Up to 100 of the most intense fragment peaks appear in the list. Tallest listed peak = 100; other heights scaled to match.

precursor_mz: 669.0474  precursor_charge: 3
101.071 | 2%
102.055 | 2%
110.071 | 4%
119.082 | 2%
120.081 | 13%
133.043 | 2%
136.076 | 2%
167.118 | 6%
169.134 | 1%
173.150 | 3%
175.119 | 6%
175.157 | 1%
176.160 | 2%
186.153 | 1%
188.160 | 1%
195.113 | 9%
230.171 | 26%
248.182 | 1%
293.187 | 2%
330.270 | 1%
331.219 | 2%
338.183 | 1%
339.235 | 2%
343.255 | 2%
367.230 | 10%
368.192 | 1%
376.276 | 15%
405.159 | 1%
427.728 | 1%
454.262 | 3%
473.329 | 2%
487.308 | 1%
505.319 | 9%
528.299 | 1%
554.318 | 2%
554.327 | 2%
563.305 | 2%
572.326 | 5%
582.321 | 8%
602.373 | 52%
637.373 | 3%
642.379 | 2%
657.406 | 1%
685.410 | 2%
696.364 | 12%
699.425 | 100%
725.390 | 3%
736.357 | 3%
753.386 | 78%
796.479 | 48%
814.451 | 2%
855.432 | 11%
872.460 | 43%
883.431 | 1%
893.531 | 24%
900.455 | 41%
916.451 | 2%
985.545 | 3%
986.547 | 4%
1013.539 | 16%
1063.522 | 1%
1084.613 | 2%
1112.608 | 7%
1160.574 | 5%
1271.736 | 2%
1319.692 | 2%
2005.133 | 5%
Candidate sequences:
#1 (tmt)-HSQNGFIVPPPPEK(tmt) [very high, 99%]
Matched intensity: 87% | Protein match: Sorting nexin-1 (SNX1, Q13596) | Residues: 201-214 | Species: Homo sapiens | Residues the ladder does not order: none
Fragment ions:
376.28  y1
505.32  y2
602.37  y3
699.43  y4
796.48  y5
893.53  y6
367.23  b1
454.26  b2
582.32  b3
696.36  b4
753.39  b5
900.46  b6
1013.54  b7
1112.61  b8
487.31  y2-H2O
736.36  b5-NH3
368.19  b5-H2O++
883.43  b6-NH3
339.24  a1
554.33  a3
725.39  a5
872.46  a6
985.55  a7
1084.61  a8
2005.13  precursor
167.12  internal PP-CO
195.11  internal PP
101.07  imm Q
102.06  imm E
110.07  imm H
120.08  imm F
230.17  tag ion

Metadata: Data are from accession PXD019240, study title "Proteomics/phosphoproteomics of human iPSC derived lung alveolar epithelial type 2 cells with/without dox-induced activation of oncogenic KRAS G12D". The sample under study is from Homo sapiens. Sample details: strain: iPSC line with NKX2-1 GFP and SFTPC tdTomato reporters; material: iPSC-derived alveolar epithelial type 2 cells; genotype: doxycycline-inducible KRAS G12D in AAVS1; extract: whole proteome; tmt mix: doxycycline vs vehicle. Protein cleavage by trypsin. Instrument: Q Exactive HF-X. Fragment m/z values are singly charged equivalents where a charge could be assigned, and as recorded otherwise.